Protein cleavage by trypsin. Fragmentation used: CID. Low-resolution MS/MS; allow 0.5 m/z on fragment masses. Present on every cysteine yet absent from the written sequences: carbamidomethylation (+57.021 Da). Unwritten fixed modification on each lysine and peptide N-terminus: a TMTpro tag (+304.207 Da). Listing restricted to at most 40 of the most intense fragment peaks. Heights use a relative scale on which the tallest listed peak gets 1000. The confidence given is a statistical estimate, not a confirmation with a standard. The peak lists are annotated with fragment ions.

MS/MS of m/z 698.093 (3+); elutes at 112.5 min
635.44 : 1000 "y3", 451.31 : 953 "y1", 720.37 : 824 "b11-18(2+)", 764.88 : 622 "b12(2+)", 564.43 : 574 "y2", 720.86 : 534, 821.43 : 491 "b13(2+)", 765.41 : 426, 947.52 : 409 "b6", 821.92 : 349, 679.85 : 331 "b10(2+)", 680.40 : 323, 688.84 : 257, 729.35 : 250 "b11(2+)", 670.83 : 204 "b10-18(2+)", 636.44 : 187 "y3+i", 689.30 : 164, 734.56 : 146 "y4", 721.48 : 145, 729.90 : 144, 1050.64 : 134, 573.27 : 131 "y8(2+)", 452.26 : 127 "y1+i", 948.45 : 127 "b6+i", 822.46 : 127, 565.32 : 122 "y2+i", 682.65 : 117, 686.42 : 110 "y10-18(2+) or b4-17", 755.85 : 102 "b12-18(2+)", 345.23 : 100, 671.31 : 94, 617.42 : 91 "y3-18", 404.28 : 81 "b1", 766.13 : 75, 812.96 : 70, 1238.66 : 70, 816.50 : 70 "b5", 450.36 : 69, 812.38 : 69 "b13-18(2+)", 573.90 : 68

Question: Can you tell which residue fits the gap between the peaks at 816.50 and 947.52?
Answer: The gap amounts to 131.02; the matching residue is methionine (M) at residue mass 131.04.

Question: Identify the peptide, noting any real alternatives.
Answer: VPTTLMPVNTVALK 99%

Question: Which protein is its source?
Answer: Mitochondrial antiviral-signaling protein (MAVS, Q7Z434), residues 298 to 311.